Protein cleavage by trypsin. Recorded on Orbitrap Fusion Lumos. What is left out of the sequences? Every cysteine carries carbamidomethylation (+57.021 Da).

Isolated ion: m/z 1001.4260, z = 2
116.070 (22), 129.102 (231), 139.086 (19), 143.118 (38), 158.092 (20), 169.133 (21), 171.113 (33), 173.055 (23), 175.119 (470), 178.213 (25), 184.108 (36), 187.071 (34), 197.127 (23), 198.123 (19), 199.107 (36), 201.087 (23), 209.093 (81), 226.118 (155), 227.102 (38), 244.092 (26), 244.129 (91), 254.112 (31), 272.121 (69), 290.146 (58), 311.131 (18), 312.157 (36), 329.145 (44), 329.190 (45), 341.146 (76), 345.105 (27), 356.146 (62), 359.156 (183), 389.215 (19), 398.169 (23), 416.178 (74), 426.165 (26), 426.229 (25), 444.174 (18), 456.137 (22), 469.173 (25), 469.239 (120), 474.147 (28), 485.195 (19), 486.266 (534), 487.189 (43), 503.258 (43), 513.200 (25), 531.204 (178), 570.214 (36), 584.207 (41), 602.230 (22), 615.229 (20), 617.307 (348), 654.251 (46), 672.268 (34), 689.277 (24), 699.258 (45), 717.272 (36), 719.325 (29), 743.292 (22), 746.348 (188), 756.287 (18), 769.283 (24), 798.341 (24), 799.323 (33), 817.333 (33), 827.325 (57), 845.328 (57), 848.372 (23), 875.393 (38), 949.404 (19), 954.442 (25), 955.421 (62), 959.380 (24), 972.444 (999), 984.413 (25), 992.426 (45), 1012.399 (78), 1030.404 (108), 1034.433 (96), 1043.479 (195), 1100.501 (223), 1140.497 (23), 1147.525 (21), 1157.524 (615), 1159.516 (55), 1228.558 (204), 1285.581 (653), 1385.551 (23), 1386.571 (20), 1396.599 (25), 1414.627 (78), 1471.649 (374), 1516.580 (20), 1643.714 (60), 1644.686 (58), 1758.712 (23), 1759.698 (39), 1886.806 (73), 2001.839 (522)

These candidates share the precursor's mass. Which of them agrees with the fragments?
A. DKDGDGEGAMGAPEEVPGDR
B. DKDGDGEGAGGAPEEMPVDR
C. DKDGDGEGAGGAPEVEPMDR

(B)
b and y ions with a match: 16 for A, 27 for B and 23 for C.

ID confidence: 0.99
Fragment annotation: {"y1-NH3": 158.09, "internal PV-CO": 169.13, "internal DG": 173.06, "y1": 175.12, "internal GE": 187.07, "internal PV": 197.13, "b2-H2O": 226.12, "b2-NH3": 227.10, "internal GEG": 244.09, "b2": 244.13, "y2": 290.15, "internal PVD": 312.16, "b3-H2O": 341.15, "internal DGDG": 345.11, "internal PEE": 356.15, "b3": 359.16, "y3": 389.22, "b4-H2O": 398.17, "b4": 416.18, "y4-NH3": 469.24, "y4": 486.27, "b5-H2O": 513.20, "b5": 531.20, "b6-H2O": 570.21, "y5": 617.31, "a7": 689.28, "b7-H2O": 699.26, "b7": 717.27, "y6": 746.35, "b8-H2O": 756.29, "a9": 817.33, "b9-H2O": 827.33, "b9": 845.33, "y7": 875.39, "y8-H2O": 954.44, "y8-NH3": 955.42, "b11": 959.38, "y8": 972.44, "precursor-H2O²⁺": 992.43, "b12-H2O": 1012.40, "b12": 1030.40, "y9": 1043.48, "y10": 1100.50, "y11-NH3": 1140.50, "y11": 1157.52, "y12": 1228.56, "y13": 1285.58, "b15": 1385.55, "y14-H2O": 1396.60, "y14": 1414.63, "y15": 1471.65, "b16": 1516.58, "y18": 1758.71, "y19": 1886.81, "precursor": 2001.84}